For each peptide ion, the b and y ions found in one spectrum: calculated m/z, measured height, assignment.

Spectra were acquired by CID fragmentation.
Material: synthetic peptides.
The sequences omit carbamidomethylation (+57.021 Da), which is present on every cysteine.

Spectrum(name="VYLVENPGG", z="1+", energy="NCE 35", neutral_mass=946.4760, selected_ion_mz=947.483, moz=[344.156, 376.223, 473.199, 475.292, 572.267, 604.334, 685.352, 718.377, 815.430, 848.415, 872.451], y=[8, 6, 11, 7, 11, 8, 13, 100, 10, 1, 14], label=["y4", "b3", "y5", "b4", "y6", "b5", "y7", "b6", "b7", "y8", "b8"])

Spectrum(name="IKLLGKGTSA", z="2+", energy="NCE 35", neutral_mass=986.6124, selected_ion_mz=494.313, moz=[177.087, 242.186, 317.182, 327.239, 335.156, 355.270, 406.274, 437.771, 449.790, 468.354, 520.273, 525.376, 633.357, 653.471, 710.492, 746.441, 811.540], y=[5, 36, 6, 1, 1, 13, 4, 31, 26, 11, 36, 5, 35, 8, 3, 100, 4], label=["y2", "b2", "y7++", "b6++", "y4", "b3", "b8++", "y9++", "b9++", "b4", "y6", "b5", "y7", "b6", "b7", "y8", "b8"])

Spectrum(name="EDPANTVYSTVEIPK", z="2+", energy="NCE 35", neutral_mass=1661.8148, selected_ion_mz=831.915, moz=[244.166, 357.250, 486.292, 527.210, 585.361, 628.257, 686.408, 709.880, 727.326, 767.393, 773.440, 890.389, 936.504, 977.421, 1035.572, 1136.620, 1177.537, 1250.663, 1306.580, 1418.753, 1419.664], y=[6, 5, 4, 2, 4, 5, 5, 100, 20, 1, 19, 7, 65, 2, 18, 13, 2, 7, 5, 2, 16], label=["y2", "y3", "y4", "b5", "y5", "b6", "y6", "y13++", "b7", "y14++", "y7", "b8", "y8", "b9", "y9", "y10", "b11", "y11", "b12", "y13", "b13"])

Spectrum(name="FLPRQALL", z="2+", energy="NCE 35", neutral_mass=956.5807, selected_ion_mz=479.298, moz=[245.186, 261.160, 316.223, 349.221, 357.208, 405.763, 413.750, 444.282, 514.314, 600.383, 697.436, 713.409, 810.520, 826.493], y=[4, 34, 1, 51, 3, 9, 61, 2, 1, 2, 100, 9, 1, 14], label=["y2", "b2", "y3", "y6++", "b6++", "y7++", "b7++", "y4", "b4", "y5", "y6", "b6", "y7", "b7"])

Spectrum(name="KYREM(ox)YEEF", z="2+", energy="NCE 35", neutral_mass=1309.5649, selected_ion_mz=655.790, moz=[295.129, 444.208, 448.267, 508.729, 573.250, 577.309, 587.235, 591.742, 724.345, 734.270, 887.408, 1016.451, 1019.414, 1145.493, 1182.477], y=[2, 4, 6, 32, 100, 10, 4, 6, 8, 2, 8, 16, 4, 2, 8], label=["y2", "b6++", "b3", "b7++", "b8++", "b4", "y4", "y8++", "b5", "y5", "b6", "b7", "y7", "b8", "y8"])

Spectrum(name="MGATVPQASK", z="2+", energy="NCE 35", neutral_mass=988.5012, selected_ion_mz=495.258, moz=[189.069, 234.145, 260.106, 305.182, 361.154, 365.708, 401.227, 433.241, 460.222, 530.293, 629.362, 685.334, 730.409, 756.371, 801.446, 843.403, 858.468], y=[8, 2, 14, 3, 10, 1, 3, 2, 31, 100, 25, 2, 31, 2, 14, 2, 23], label=["b2", "y2", "b3", "y3", "b4", "y7++", "y8++", "y4", "b5", "y5", "y6", "b7", "y7", "b8", "y8", "b9", "y9"])

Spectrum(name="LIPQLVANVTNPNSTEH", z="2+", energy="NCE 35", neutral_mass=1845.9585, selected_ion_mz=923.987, moz=[324.228, 565.371, 664.439, 684.295, 735.476, 798.338, 810.902, 849.519, 867.444, 899.385, 948.588, 998.454, 1049.635, 1112.497, 1163.678, 1183.534, 1282.602, 1395.686, 1620.798, 1691.896], y=[2, 1, 7, 14, 4, 8, 100, 3, 5, 11, 3, 3, 4, 7, 7, 10, 4, 2, 1, 3], label=["b3", "b5", "b6", "y6", "b7", "y7", "y15++", "b8", "y16++", "y8", "b9", "y9", "b10", "y10", "b11", "y11", "y12", "y13", "y15", "b16"])